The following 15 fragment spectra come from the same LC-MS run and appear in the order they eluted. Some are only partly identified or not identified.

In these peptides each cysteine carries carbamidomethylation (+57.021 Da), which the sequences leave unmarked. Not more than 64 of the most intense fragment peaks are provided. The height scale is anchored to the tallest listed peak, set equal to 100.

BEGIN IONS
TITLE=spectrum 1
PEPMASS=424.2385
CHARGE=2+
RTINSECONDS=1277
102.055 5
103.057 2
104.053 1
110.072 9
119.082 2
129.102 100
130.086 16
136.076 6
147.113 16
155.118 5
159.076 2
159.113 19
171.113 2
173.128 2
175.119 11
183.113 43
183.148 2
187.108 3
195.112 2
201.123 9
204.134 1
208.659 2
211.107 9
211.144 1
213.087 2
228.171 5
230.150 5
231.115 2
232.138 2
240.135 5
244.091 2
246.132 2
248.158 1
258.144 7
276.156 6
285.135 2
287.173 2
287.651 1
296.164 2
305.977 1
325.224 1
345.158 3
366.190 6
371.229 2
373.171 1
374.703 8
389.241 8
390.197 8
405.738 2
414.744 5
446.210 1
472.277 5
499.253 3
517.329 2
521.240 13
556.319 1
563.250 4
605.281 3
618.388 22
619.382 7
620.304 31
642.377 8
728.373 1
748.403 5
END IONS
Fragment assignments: {"y1+": 147.113, "y2+": 276.156, "y3+": 390.197, "y4+": 521.240, "y5+": 620.304, "y6+": 748.403, "y6++": 374.703, "b2+": 228.171, "y1-H2O+": 129.102, "y1-NH3+": 130.086, "y2-H2O+": 258.144, "y3-NH3+": 373.171, "y6-NH3++": 366.190, "b2-NH3+": 211.144, "internal-VMN": 345.158, "immonium E": 102.055, "immonium M": 104.053}
Rank 1: VKVMNEK
Reliability: confident, 99%

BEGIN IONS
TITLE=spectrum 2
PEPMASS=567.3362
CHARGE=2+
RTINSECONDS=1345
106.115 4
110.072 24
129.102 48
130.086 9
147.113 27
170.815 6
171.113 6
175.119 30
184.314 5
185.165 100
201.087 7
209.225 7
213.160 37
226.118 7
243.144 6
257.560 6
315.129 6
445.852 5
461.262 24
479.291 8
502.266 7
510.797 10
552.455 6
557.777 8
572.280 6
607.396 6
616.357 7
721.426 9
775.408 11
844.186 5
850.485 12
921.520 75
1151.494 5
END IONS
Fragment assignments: {"y1+": 147.113, "y4+": 479.291, "y5+": 607.396, "y6+": 721.426, "y7+": 850.485, "y8+": 921.520, "y8++": 461.262, "y9++": 510.797, "b2+": 213.160, "y1-H2O+": 129.102, "y1-NH3+": 130.086, "a2+": 185.165, "internal-VA": 171.113, "internal-AE": 201.087, "internal-NK": 243.144, "internal-AEN": 315.129}
Rank 1: LVAENKFGKK
Reliability: confident, 99%

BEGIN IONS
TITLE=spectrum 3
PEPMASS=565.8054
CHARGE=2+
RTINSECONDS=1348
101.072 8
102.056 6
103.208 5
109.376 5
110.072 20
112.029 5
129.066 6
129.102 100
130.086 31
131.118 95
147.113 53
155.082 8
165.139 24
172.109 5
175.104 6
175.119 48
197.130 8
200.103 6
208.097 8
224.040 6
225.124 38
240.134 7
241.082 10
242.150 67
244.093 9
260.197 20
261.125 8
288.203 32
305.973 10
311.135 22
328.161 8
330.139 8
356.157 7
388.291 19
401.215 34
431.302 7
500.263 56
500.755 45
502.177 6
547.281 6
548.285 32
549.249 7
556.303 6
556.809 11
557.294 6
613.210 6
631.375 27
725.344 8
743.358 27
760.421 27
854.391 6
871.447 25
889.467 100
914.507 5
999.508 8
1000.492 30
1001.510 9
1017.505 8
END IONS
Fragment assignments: {"y1+": 147.113, "y2+": 260.197, "y3+": 388.291, "y5+": 631.375, "y6+": 760.421, "y7+": 889.467, "b2+": 242.150, "y1-H2O+": 129.102, "y1-NH3+": 130.086, "y7-H2O+": 871.447, "y8-H2O+": 999.508, "y8-NH3+": 1000.492, "y8-H2O++": 500.263, "y8-NH3++": 500.755, "b2-NH3+": 225.124, "b7-NH3+": 854.391, "prec-NH3++": 557.294, "internal-EN": 244.093, "internal-EENE": 502.177, "immonium Q": 101.072, "immonium E": 102.056}
Rank 1: LQEENEKLK
Reliability: confident, 99%

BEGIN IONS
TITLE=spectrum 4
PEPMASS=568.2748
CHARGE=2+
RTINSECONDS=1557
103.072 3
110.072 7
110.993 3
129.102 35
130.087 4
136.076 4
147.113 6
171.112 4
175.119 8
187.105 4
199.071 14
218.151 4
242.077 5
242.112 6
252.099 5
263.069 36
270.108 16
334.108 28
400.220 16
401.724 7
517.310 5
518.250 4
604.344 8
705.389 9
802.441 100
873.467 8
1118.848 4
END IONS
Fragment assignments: {"y1+": 175.119, "y5+": 517.310, "y6+": 604.344, "y7+": 705.389, "y8+": 802.441, "y8++": 401.724, "b2+": 263.069, "b3+": 334.108, "b2-CH4SO+": 199.071, "b3-CH4SO+": 270.108, "internal-AV": 171.112}
Rank 1: M(ox)DAPTSAAVTR
Reliability: confident, 99%

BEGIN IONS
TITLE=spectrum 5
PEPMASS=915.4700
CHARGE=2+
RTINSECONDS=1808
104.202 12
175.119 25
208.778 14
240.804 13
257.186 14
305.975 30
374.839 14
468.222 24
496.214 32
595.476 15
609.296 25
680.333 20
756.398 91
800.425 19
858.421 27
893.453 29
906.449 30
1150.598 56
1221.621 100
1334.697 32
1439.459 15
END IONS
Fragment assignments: {"y1+": 175.119, "y6+": 756.398, "y7+": 893.453, "y10+": 1150.598, "y11+": 1221.621, "y12+": 1334.697, "y15++": 800.425, "b5+": 496.214, "b6+": 609.296, "b7+": 680.333, "a5+": 468.222, "prec-H2O++": 906.449}
Rank 1: TEAGHLAGTVHPQLQDR
Reliability: probable, 90%

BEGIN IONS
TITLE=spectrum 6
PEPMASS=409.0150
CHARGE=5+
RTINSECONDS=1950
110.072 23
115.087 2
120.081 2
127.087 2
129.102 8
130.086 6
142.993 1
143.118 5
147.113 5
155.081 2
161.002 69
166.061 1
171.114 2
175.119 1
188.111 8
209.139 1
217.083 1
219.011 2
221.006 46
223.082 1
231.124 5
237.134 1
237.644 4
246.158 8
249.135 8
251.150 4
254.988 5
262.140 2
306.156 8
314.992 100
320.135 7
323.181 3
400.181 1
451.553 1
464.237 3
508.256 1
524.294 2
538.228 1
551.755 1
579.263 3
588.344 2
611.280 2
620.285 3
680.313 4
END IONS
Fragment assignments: {"y1+": 147.113, "y2+": 262.140, "y4+": 464.237, "y5+": 579.263, "y6+": 680.313, "y10++": 551.755, "y11++": 620.285, "y12+++": 451.553, "y14+++": 508.256, "b3+": 323.181, "y1-H2O+": 129.102, "y1-NH3+": 130.086, "y7-H2O++": 400.181, "y11-H2O++": 611.280, "b2-NH3+": 249.135, "b3-NH3+": 306.156, "b5-H2O++": 251.150, "immonium H": 110.072}
Rank 1: KHGPVGLLHVDAHTDTTDK
Reliability: confident, 99%

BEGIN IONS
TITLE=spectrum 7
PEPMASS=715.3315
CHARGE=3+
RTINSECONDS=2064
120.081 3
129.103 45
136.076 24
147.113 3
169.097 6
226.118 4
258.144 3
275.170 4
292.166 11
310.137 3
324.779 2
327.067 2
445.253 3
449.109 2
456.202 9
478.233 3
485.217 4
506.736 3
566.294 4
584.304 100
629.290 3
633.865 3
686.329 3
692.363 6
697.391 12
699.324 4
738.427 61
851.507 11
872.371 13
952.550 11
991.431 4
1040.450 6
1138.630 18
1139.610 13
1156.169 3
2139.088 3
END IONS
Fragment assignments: {"y1+": 147.113, "y2+": 275.170, "y5+": 584.304, "y6+": 699.324, "y8+": 991.431, "b6+": 629.290, "b9+": 872.371, "b10++": 485.217, "b11+": 1040.450, "y1-H2O+": 129.103, "y2-NH3+": 258.144, "y5-H2O+": 566.294, "internal-PA": 169.097, "internal-GPA": 226.118, "internal-DPP": 310.137, "immonium Y": 136.076}
Rank 1: NDKEAAGEGPALYEDPPDQK
Reliability: probable, 90%

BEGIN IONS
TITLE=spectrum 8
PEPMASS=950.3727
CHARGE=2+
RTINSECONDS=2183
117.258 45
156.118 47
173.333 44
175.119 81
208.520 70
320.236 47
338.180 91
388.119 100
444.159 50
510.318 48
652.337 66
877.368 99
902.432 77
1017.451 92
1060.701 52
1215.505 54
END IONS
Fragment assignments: {"y1+": 175.119, "y2+": 338.180, "y5+": 652.337, "y7+": 902.432, "y8+": 1017.451, "b3-NH3+": 388.119}
Rank 1: QEM(ox)TDDM(ox)DSYTNVYR
Reliability: probable, 90%

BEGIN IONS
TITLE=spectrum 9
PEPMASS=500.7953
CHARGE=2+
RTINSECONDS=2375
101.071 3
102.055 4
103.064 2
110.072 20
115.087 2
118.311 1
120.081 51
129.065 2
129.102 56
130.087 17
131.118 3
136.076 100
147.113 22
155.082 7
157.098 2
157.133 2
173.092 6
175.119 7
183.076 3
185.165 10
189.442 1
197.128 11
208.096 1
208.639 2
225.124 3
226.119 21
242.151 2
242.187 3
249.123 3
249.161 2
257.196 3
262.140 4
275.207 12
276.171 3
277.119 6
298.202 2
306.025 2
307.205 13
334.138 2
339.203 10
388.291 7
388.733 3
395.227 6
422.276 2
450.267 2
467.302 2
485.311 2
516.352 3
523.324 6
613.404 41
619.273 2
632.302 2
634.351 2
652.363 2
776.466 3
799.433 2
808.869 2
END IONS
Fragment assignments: {"y1+": 147.113, "y2+": 275.207, "y3+": 388.291, "y4+": 516.352, "y5+": 613.404, "y5++": 307.205, "y6+": 776.466, "y6++": 388.733, "b2+": 225.124, "y1-H2O+": 129.102, "y1-NH3+": 130.087, "y2-H2O+": 257.196, "b2-NH3+": 208.096, "a2+": 197.128, "internal-PQ": 226.119, "internal-QL": 242.151, "internal-LK": 242.187, "internal-PQL": 339.203, "internal-PQLK": 467.302, "immonium Q": 101.071, "immonium Y": 136.076}
Rank 1: (pyro)-QIYPQLKK
Reliability: confident, 99%

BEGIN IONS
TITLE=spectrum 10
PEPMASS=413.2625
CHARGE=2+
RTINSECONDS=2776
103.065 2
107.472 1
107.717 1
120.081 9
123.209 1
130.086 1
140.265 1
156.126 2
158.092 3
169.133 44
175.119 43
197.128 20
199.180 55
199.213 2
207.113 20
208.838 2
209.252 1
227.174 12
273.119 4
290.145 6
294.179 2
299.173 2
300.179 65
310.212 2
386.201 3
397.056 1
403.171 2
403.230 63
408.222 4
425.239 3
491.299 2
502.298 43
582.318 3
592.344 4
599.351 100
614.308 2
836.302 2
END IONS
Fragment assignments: {"y1+": 175.119, "y2+": 290.145, "y3+": 403.230, "y4+": 502.298, "y5+": 599.351, "y5++": 300.179, "b2+": 227.174, "y1-NH3+": 158.092, "y2-NH3+": 273.119, "y3-NH3+": 386.201, "y5-NH3+": 582.318, "a2+": 199.180, "internal-PV-CO": 169.133, "internal-PV": 197.128, "internal-LPV": 310.212, "internal-PVLD": 425.239}
Rank 1: LLPVLDR
Reliability: possible, 50%
Not ruled out: LIPVLDR [possible, 50%]
Leucine and isoleucine cannot be told apart here.

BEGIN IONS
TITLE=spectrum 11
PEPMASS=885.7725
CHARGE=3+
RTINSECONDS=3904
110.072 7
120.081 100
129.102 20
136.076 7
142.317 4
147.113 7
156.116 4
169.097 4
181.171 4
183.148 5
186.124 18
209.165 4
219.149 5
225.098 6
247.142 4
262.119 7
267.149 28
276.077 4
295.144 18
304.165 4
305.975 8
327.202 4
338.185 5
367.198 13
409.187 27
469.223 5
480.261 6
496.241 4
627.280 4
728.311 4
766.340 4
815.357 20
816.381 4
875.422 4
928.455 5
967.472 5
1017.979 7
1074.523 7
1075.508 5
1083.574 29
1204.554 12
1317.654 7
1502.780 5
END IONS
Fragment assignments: {"y1+": 147.113, "y3+": 367.198, "y4+": 496.241, "y5+": 627.280, "y7+": 815.357, "y8+": 928.455, "y9+": 1075.508, "y10+": 1204.554, "y11+": 1317.654, "y13+": 1502.780, "y17++": 967.472, "y18++": 1017.979, "y19++": 1074.523, "b2+": 295.144, "b3+": 409.187, "y1-H2O+": 129.102, "a2+": 267.149, "internal-GK": 186.124, "internal-FN": 262.119, "internal-NVL": 327.202, "immonium F": 120.081, "immonium Y": 136.076}
Rank 1: FFNVLTTNTDGKIEFISTMEGYK
Reliability: confident, 99%

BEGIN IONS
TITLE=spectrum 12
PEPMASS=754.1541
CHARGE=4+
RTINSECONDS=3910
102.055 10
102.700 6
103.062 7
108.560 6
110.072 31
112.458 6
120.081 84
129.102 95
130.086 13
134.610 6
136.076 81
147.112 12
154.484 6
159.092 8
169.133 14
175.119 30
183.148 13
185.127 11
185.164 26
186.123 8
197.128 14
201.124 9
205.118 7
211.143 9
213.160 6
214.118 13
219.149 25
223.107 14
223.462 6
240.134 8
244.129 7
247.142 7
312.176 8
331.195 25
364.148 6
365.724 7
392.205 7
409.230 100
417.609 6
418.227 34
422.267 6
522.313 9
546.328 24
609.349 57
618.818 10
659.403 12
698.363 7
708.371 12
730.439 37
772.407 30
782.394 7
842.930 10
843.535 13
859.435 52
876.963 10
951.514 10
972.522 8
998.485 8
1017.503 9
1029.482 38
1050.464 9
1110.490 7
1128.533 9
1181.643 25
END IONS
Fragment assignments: {"y1+": 147.112, "y3+": 331.195, "y4+": 418.227, "y5+": 546.328, "y6+": 659.403, "y7+": 730.439, "y7++": 365.724, "y8+": 843.535, "y8++": 422.267, "b7+": 698.363, "b11+": 1128.533, "b16++": 842.930, "b19++": 1029.482, "y1-H2O+": 129.102, "y1-NH3+": 130.086, "immonium E": 102.055, "immonium H": 110.072, "immonium F": 120.081}
Rank 1: AGIATHFVDSEKLAMLEEDLLALKSPSK
Reliability: probable, 90%

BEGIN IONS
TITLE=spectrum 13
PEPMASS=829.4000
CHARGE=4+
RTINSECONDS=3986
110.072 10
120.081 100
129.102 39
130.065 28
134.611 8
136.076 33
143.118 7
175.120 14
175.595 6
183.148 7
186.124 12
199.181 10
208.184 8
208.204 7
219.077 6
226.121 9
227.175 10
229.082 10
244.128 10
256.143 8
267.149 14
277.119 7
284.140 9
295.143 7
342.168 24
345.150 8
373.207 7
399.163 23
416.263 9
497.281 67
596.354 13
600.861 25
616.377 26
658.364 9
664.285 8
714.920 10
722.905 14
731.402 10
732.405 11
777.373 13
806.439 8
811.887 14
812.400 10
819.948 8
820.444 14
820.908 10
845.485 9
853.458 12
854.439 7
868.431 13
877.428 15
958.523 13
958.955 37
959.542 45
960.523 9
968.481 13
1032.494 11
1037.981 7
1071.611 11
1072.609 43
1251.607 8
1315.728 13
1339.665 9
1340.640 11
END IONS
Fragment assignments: {"y1+": 175.120, "y4+": 497.281, "y5+": 596.354, "y8+": 853.458, "y9+": 968.481, "y11+": 1251.607, "b11++": 664.285, "b13++": 777.373, "b15++": 877.428, "b16++": 958.955, "b17++": 1032.494, "b14-H2O++": 811.887, "b15-H2O++": 868.431, "a2+": 143.118, "internal-PWD": 399.163, "immonium H": 110.072, "immonium F": 120.081, "immonium Y": 136.076}
Rank 1: GLHNLCAYCTHILSLYFPWDGAEVPPQR
Reliability: probable, 90%

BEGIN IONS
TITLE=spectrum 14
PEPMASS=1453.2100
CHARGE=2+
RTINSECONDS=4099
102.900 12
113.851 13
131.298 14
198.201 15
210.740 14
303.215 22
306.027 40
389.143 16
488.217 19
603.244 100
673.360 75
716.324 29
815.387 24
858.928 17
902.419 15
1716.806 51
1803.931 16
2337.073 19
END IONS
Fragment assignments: {"y2+": 303.215, "y6+": 673.360, "y16+": 1716.806, "y16++": 858.928, "b3+": 389.143, "b4+": 488.217, "b5+": 603.244, "b6+": 716.324, "b7+": 815.387, "b8+": 902.419}
Rank 1: (pyro)-QNYVDLVSSLSPSLESSSQVEPGTDRK
Reliability: probable, 90%

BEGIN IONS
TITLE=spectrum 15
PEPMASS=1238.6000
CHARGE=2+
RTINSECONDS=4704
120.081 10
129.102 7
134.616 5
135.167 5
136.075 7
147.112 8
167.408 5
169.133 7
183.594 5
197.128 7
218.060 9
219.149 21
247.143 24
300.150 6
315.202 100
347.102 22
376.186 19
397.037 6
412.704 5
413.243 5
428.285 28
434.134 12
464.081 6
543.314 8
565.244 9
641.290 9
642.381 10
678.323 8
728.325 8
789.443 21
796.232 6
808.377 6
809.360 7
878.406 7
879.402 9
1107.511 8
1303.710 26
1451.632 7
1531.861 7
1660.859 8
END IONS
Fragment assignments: {"y1+": 147.112, "y3+": 315.202, "y4+": 428.285, "y5+": 543.314, "y6+": 642.381, "y7+": 789.443, "y12+": 1303.710, "y14+": 1531.861, "y15+": 1660.859, "b2+": 218.060, "b3+": 347.102, "b4+": 434.134, "y1-H2O+": 129.102, "internal-PV-CO": 169.133, "internal-PV": 197.128, "internal-FV-CO": 219.149, "internal-FV": 247.143, "internal-PVWEE": 641.290, "immonium F": 120.081}
Rank 1: CGESPVWEEVSNSLLFVDIPAK
Reliability: probable, 90%

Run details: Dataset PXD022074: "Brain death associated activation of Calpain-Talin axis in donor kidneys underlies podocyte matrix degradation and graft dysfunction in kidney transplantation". Material from Homo sapiens was analysed. Biopsies homogenised in RIPA with inhibitors; pools of five per outcome separated by SDS-PAGE, lanes cut into horizontal slices, in-gel reduction, alkylation and trypsin digestion; nano-UHPLC-MS/MS on Q Exactive HF, label-free. The sample: run type: fraction series; material: kidney cortex biopsy, pooled; fraction: gel slice 16. The digestion used trypsin. Source instrument: Q Exactive HF.